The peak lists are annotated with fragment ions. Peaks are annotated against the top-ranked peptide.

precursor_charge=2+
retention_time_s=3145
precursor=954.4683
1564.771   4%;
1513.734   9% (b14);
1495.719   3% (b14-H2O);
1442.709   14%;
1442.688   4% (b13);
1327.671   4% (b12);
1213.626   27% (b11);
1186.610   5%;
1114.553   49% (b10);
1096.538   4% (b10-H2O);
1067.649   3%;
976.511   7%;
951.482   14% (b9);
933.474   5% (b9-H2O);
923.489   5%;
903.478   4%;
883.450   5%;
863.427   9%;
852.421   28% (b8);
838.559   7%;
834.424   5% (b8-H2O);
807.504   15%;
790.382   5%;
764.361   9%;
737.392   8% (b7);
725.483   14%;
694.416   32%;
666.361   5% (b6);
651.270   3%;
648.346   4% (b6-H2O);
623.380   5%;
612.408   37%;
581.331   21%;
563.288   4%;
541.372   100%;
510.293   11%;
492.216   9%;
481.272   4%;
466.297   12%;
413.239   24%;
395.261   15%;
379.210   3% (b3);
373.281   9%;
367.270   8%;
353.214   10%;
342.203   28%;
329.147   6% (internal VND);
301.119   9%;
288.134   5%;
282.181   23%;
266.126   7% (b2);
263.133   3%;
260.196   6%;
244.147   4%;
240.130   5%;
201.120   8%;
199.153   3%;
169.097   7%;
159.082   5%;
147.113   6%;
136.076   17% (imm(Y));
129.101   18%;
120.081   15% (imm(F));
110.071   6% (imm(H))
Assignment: HQLSSLADVYVNDAFGTA
Confidence in the match: 90%
Close rivals: none found
Modifications: none; Chemical formula: C84H126N22O29; Theoretical neutral mass: 1906.9061 Da; Share of listed intensity explained: 29%; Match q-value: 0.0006; Termini: one end was not made by the enzyme

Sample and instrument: Proteolysis: trypsin.